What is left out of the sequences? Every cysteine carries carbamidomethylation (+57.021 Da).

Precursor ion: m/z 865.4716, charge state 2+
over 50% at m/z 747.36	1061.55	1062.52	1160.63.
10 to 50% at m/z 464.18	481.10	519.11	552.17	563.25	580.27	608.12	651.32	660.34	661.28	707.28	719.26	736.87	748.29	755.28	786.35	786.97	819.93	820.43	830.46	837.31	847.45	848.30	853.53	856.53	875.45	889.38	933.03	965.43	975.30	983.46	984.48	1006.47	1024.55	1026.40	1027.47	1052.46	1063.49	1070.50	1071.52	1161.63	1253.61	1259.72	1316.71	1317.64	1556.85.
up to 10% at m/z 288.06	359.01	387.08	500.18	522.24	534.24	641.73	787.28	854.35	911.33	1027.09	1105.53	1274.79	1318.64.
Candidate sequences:
#1 ASVGVGVVWQSPFGALR, 0.99
PTMs: none
Elemental formula: C80H124N22O21
Monoisotopic mass: 1728.9311 Da
Explained intensity: 58%
Observed mass: 1728.929 Da
Residues the ladder does not order: A1-S2, G4-V5, F13-A15, L16-R17
Peak labels: y9 1061.55; y7 747.36; y10 1160.63; y9 13C 1062.52; y6 660.34; y10 13C 1161.63; y7 13C 748.29; y8 875.45; y12 1316.71; b10 983.46; y12 13C 1317.64; b8-H2O 651.32; b11 1070.50; y14 2+ 736.87; b10-H2O 965.43; b11 13C 1071.52; y6 13C 661.28; b10 13C 984.48; y11 1259.72; precursor-H2O 2+ 856.53; y15 2+ 786.35; y5 563.25; b11-H2O 1052.46; y2 288.06

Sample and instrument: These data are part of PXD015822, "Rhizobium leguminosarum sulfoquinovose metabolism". The sample was sourced from Rhizobium cf. leguminosarum. The study examines how Rhizobium leguminosarum metabolises sulfoquinovose by comparing whole-cell proteomes of cultures grown with and without sulfoquinovose. Five biological replicates per growth condition were analysed by label-free quantification. The sample: material: whole cell lysate; treatment: sulfoquinovose. Digested with trypsin. Setup: LTQ Orbitrap Elite, CID. MS2 resolution: low (0.5 m/z tolerance).